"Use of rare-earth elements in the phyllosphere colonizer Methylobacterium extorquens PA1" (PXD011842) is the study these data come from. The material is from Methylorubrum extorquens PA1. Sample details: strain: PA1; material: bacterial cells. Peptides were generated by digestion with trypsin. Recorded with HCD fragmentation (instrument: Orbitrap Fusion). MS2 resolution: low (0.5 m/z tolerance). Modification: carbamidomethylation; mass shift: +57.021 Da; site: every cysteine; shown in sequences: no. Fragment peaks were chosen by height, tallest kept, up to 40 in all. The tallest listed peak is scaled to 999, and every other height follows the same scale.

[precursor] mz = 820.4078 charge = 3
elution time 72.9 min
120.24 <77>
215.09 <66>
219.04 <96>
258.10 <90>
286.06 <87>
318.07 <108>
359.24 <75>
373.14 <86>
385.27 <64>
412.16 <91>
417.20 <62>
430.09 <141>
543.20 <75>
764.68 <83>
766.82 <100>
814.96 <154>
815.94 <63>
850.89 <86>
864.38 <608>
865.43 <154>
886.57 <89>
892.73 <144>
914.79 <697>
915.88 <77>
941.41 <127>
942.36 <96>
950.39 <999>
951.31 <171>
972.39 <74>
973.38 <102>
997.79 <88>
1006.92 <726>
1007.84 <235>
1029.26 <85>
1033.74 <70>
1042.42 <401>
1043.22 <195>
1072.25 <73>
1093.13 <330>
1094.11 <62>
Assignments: 318.07 y(5)++, 864.38 y(14)++, 914.79 y(15)++ +T, 950.39 y(16)++ +A, 1006.92 y(17)++ +L, 1042.42 y(18)++ +A, 286.06 y(2)-NH3, 997.79 y(17)-H2O++, 258.10 b(3)-H2O, 359.24 b(4)-H2O, 430.09 b(5)-H2O, 543.20 b(6)-H2O, 120.24 immonium F
Sequence: GSMTALATPFRDGEFDELAFRK [90%]
Explained intensity: 58%
Protein: 4-hydroxy-tetrahydrodipicolinate synthase (dapA, A0AAX3WB87)
Organism: Methylorubrum extorquens
Precursor neutral mass: 2458.202 Da